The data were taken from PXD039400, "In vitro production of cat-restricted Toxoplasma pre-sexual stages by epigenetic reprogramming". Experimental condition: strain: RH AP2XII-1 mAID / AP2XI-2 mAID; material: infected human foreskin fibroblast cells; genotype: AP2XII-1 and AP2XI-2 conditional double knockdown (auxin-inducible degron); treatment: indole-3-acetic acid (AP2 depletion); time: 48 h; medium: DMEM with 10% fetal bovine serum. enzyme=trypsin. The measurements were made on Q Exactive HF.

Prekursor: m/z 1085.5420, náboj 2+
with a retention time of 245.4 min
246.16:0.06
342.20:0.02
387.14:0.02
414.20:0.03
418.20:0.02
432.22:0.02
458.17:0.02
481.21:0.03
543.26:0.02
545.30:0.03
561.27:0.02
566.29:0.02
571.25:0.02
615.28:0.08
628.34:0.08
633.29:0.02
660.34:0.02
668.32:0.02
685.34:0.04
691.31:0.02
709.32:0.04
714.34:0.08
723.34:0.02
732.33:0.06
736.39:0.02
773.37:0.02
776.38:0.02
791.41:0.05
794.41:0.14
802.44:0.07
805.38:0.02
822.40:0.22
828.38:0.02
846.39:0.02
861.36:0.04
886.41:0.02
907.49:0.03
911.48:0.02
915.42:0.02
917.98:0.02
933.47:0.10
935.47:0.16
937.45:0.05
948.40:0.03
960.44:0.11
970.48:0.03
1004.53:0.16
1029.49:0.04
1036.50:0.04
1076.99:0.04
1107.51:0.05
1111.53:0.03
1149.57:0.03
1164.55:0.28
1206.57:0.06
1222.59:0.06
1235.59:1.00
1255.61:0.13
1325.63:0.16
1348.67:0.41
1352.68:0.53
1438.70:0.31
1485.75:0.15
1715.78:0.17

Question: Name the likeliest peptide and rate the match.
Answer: IVEIDDHIAC(+57.02)AMSGLIADAR
Reliability: 0.99

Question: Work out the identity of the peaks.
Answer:
246.16	y2
342.20	b3
432.22	y4
481.21	internal-IDDH
545.30	y5
685.34	b6
794.41	a7
802.44	y8
822.40	b7
907.49	a8
933.47	y9
935.47	b8
1004.53	y10
1164.55	y11
1235.59	y12
1348.67	y13
1485.75	y14
1715.78	y16
Probable co-eluting peptide: NALDFVASPPSTSFDEVFVK (2+, m/z 1085.54): b4 414.20, b5 561.27, y6 736.39, y12 1352.68